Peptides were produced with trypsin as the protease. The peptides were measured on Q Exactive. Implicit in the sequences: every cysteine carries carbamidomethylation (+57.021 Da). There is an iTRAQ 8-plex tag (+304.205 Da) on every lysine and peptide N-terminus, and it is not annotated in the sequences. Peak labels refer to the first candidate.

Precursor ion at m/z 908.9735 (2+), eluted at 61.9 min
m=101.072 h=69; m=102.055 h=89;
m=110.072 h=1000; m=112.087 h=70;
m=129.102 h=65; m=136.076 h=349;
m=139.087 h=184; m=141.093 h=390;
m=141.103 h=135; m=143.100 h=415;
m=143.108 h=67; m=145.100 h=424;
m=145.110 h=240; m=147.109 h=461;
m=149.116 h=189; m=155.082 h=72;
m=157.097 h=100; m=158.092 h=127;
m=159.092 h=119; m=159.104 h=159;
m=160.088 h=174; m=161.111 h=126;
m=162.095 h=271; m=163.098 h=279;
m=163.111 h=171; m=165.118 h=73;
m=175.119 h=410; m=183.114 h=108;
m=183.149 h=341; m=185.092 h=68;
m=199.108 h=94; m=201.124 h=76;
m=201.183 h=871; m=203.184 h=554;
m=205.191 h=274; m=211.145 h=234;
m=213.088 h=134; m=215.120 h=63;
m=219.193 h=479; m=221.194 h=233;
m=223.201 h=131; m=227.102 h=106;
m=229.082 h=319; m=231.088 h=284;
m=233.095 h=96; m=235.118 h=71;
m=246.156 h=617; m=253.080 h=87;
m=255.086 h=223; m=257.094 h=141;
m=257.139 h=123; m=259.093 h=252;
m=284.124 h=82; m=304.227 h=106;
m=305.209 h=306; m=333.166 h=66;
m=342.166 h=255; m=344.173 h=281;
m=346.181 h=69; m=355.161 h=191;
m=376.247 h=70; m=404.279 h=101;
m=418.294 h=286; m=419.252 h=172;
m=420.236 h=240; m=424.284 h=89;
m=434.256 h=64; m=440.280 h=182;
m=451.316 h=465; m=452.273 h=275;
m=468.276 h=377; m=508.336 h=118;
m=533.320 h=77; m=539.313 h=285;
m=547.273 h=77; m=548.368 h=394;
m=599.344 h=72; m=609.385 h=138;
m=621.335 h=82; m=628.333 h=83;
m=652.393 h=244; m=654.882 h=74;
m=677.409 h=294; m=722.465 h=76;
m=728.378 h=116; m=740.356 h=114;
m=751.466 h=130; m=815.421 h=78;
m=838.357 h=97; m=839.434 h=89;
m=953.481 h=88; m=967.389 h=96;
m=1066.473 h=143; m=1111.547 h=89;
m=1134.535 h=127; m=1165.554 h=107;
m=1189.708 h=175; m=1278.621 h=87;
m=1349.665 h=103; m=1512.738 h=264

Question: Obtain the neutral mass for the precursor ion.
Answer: Multiplying (m/z − 1.00728) by 2 gives a neutral mass of 1815.932 Da.

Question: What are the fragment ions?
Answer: y1 +R = 175.119, y2 +A = 246.156, y7 = 838.357, y9 +VE = 1066.473, y10 +V = 1165.554, y11 +L = 1278.621, y12 +A = 1349.665, b1 +Y = 468.276, b2 +A = 539.313, b3 +L = 652.393, b4 +V = 751.466, y1-NH3 = 158.092, a1 = 440.280, immonium E = 102.055, immonium R-NH3 = 112.087, immonium Y = 136.076

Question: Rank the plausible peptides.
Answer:
- YALVVEYANEDAR - very high

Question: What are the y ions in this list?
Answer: y1, y2, y7, y9, y10, y11 and y12.

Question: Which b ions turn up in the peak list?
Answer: b1, b2, b3 and b4.

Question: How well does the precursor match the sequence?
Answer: Error +0.8 ppm vs. calculated m/z 908.9728.

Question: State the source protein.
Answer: Laminin subunit alpha-5 (LAMA5, O15230), residues 1109 to 1121.